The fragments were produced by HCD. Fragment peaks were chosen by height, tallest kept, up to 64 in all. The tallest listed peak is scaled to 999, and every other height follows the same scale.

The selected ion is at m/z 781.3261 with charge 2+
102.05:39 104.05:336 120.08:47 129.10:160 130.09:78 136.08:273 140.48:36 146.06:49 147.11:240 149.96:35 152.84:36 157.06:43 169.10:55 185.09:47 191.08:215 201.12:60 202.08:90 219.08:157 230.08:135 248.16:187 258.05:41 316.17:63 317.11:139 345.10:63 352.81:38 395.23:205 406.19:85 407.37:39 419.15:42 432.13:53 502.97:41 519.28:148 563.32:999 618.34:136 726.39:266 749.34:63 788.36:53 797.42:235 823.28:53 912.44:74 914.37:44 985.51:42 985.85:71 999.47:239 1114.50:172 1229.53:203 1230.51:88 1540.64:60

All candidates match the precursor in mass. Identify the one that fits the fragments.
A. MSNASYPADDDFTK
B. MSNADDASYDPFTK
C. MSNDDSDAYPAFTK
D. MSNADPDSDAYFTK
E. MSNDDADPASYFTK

Answer: C (MSNDDSDAYPAFTK).

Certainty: confident, 99%
Assigned peaks:
104.05: immonium M
120.08: immonium F
129.10: y1-H2O+
130.09: y1-NH3+
136.08: immonium Y
147.11: y1+
169.10: internal PA
191.08: a2+
202.08: internal SN
219.08: b2+
230.08: internal ND
248.16: y2+
316.17: internal PAF
317.11: internal SND
345.10: internal NDD
395.23: y3+
432.13: internal SNDD
563.32: y5+
726.39: y6+
797.42: y7+
912.44: y8+
999.47: y9+
1114.50: y10+
1229.53: y11+